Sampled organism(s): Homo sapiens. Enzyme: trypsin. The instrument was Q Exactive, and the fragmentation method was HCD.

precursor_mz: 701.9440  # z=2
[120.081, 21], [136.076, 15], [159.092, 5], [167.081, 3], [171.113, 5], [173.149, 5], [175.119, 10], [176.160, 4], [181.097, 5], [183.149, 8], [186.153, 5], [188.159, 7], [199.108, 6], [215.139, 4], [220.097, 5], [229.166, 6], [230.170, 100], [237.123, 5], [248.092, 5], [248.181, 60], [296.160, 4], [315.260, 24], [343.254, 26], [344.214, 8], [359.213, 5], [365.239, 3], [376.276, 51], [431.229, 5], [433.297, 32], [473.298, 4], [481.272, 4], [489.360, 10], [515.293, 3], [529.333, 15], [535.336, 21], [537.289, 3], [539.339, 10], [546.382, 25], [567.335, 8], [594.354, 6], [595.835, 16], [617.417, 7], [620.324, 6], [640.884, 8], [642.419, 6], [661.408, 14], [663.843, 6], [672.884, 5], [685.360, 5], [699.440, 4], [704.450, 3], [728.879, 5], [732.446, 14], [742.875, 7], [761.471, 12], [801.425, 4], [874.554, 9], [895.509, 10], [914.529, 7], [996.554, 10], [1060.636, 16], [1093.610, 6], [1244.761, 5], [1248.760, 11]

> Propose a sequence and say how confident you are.
  (tmt)-IWLGSQIK(tmt), probability 0.99

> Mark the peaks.
imm(W) = 159.09, whole tag = 230.17, a1 = 315.26, b1 = 343.25, y4-NH3(2+) = 344.21, y1 = 376.28, y2 = 489.36, b2 = 529.33, y3 = 617.42, b3 = 642.42, b4 = 699.44, y4 = 704.45, y5 = 761.47, y6 = 874.55, b6 = 914.53, y7 = 1060.64

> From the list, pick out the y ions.
y1, y2, y3, y4, y5, y6 and y7.

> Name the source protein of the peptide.
Protein FAM98B (FAM98B, Q52LJ0), residues 53 to 60.

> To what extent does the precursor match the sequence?
From the calculated m/z, 701.9448, an error of -1.1 ppm follows.

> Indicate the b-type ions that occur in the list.
b1, b2, b3, b4 and b6.